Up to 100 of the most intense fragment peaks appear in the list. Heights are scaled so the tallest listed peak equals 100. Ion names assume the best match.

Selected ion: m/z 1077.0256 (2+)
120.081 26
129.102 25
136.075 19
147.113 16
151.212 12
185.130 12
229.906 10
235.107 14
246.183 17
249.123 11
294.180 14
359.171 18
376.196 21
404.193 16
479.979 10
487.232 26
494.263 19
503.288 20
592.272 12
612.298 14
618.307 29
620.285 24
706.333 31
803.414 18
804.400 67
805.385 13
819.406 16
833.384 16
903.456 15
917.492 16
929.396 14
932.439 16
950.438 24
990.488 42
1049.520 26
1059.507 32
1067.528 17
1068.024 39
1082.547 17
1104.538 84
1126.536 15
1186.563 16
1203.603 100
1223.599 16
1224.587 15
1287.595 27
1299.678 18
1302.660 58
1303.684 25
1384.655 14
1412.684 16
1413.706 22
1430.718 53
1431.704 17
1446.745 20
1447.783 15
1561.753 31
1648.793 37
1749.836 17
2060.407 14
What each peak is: y1 +K (147.113); y2 +V (246.183); y4 +QE (503.288); y5 +D (618.307); y6 +W (804.400); y7 +V (903.456); y8 +S (990.488); y9 +N (1104.538); y10 +V (1203.603); y11 +V (1302.660); y12 +Q (1430.718); y13 +M (1561.753); y14 +S (1648.793); y15 +T (1749.836); b5 (404.193); b7 +TS (592.272); b10 +MQV (950.438); b11 +V (1049.520); y1-H2O (129.102); y10-NH3 (1186.563); y12-NH3 (1413.706); b6-H2O (487.232); b10-H2O (932.439); a5 (376.196); precursor-H2O++ (1068.024); Imm-F (120.081)
Best match: FGAGATSMQVVNSVWDQEVK
Conf.: 99%
Mods: none | Elemental formula: C94H145N25O31S | Precursor mass error: +5.0 ppm | Share of listed intensity explained: 60% | Bond coverage: 14 of 19 | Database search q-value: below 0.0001 | Source protein: Periplasmic chaperone PpiD (Celly_0796, F0RCF1) | Order taken from the database: F1-A5, Q17-E18

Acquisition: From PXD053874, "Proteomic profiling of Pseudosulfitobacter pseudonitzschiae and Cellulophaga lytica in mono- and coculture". Organisms in this study: Cellulophaga lytica and Pseudosulfitobacter pseudonitzschiae. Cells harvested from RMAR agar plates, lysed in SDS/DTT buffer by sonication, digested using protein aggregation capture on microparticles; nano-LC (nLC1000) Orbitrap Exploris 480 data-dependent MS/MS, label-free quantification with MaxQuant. Conditions of this sample: material: cells from agar colonies; medium: RMAR agar (1.2% agar). Digestion enzyme: trypsin. Spectra from Orbitrap Exploris 480, fragmentation method HCD.